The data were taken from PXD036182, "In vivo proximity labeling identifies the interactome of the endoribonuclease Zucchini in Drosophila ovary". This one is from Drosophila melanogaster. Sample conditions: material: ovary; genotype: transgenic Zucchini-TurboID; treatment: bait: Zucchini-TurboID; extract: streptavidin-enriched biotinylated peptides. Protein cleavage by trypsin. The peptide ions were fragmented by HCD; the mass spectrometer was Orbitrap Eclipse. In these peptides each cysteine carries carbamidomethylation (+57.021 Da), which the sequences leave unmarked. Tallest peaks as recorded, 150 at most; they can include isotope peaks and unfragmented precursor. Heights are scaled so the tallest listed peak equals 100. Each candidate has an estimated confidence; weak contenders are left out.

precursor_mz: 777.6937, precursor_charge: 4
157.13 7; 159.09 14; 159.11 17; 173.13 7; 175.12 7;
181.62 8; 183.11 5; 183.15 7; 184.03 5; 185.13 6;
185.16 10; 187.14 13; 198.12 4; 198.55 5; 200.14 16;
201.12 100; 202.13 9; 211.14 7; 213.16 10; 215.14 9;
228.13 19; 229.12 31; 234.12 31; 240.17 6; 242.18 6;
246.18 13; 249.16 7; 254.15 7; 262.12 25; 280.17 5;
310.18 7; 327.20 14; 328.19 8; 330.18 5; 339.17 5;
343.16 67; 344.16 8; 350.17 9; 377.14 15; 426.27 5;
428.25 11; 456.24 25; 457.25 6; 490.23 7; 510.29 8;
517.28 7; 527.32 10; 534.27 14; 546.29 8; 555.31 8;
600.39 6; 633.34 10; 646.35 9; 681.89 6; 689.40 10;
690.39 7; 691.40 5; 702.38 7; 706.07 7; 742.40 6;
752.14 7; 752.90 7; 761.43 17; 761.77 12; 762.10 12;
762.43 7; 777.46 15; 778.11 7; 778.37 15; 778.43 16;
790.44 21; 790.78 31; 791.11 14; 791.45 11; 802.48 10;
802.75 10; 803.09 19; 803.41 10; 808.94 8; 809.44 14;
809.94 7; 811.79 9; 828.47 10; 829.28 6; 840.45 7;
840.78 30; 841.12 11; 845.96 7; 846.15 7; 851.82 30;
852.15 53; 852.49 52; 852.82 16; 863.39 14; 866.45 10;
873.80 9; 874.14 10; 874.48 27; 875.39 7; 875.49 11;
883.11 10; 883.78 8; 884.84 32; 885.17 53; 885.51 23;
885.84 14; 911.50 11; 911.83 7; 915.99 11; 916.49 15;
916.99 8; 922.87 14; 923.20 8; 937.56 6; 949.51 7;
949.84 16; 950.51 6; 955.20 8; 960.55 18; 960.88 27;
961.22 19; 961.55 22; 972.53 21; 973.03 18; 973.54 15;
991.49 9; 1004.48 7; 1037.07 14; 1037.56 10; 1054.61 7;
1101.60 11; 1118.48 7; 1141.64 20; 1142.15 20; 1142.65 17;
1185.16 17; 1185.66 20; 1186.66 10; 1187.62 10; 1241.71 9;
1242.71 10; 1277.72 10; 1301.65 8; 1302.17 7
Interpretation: DINLVAISPLKIVDITARVTATLNEHYK, probability 0.90
Modifications: none | Precursor mass error: +2.1 ppm | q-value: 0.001 | Order not shown by the fragments: D1-I2, P9-K11, I15-H26, Y27-K28
Fragment matches: 201.12 -> a2; 202.13 -> a2 isotope; 229.12 -> b2; 310.18 -> y2; 327.20 -> int. NLV; 328.19 -> int. IVD; 343.16 -> b3; 344.16 -> b3 isotope; 426.27 -> int. SPLK; 428.25 -> a4; 456.24 -> b4; 457.25 -> b4 isotope; 527.32 -> a5; 555.31 -> b5; 761.43 -> y20 3+; 761.77 -> y20 3+ isotope; 762.10 -> y20 3+ 2nd isotope; 762.43 -> y20 3+ 3rd isotope; 790.44 -> y21 3+; 790.78 -> y21 3+ isotope; 791.11 -> y21 3+ 2nd isotope; 791.45 -> y21 3+ 3rd isotope; 808.94 -> y14 2+; 809.44 -> b8-NH3; 851.82 -> y23 3+; 852.15 -> y23 3+ isotope; 852.49 -> y23 3+ 2nd isotope; 852.82 -> y23 3+ 3rd isotope; 866.45 -> y15 2+; 884.84 -> y24 3+; 885.17 -> y24 3+ isotope; 885.51 -> y24 3+ 2nd isotope; 885.84 -> y24 3+ 3rd isotope; 915.99 -> y16 2+; 916.49 -> y16 2+ isotope; 916.99 -> y16 2+ 2nd isotope; 960.55 -> y26 3+; 960.88 -> y26 3+ isotope; 961.22 -> y26 3+ 2nd isotope; 961.55 -> y26 3+ 3rd isotope; 972.53 -> y17 2+; 973.03 -> y17 2+ isotope; 1141.64 -> y20 2+; 1142.15 -> y20 2+ isotope; 1142.65 -> y20 2+ 2nd isotope; 1185.16 -> y21 2+; 1185.66 -> y21 2+ isotope; 1241.71 -> y22 2+